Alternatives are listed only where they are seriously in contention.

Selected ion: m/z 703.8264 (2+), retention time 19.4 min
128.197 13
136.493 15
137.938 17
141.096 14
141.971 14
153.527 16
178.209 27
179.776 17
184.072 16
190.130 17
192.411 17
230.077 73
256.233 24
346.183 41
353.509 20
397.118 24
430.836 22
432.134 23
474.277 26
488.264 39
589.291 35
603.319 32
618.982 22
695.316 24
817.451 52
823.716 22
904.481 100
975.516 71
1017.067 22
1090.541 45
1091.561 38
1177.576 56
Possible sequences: {"NDSDASLTEKGNR": "99%"}
Modified residues: none
Molecular formula: C54H91N19O25
Calculated mass: 1405.6433 Da
Error: -3.6 ppm
Intensity explained: 62%
Cleavages seen: 8 of 12
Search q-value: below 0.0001
From protein: Candidate alpha glycosidase Glycoside hydrolase family 13 (Fjoh_1399, A5FK36)
Taxon: Flavobacterium johnsoniae
Neutral mass: 1405.638 Da
Residues whose order the peaks leave open: N1-D2, L7-T8, G11-R13
Interpreted peaks:
y3+: 346.18
y4+: 474.28
y5+: 603.32
y7+: 817.45
y8+: 904.48
y9+: 975.52
y9++: 488.26
y10+: 1090.54
y11+: 1177.58
y11++: 589.29
b2+: 230.08
b4+: 432.13
prec-NH3++: 695.32

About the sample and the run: The specimen is from Flavobacterium johnsoniae UW101. Enzyme used for proteolysis: trypsin. Source instrument: Orbitrap Fusion Lumos.